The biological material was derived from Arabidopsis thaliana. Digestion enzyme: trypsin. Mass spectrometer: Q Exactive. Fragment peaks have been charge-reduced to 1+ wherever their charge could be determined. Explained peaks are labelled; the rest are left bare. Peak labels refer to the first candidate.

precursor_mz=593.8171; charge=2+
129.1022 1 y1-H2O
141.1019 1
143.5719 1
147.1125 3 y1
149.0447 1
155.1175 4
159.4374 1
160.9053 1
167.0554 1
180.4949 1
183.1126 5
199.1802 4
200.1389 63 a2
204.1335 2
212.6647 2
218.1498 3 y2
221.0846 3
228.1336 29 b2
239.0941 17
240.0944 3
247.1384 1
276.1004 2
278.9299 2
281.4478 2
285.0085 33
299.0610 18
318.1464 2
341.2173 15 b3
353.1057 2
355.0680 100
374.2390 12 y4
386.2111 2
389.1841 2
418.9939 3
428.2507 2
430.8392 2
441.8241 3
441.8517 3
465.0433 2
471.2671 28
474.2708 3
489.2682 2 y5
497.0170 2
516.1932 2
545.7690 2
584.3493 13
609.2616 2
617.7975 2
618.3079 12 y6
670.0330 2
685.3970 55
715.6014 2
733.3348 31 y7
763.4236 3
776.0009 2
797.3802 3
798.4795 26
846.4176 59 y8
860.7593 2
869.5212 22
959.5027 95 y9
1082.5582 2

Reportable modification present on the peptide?
None.

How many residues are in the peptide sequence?
A total of 11 residues.

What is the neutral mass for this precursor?
Neutral mass = 2 × (m/z − 1.00728) = 1185.620 Da.

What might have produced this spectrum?
NILLDEDGVAK
Est. probability: 0.99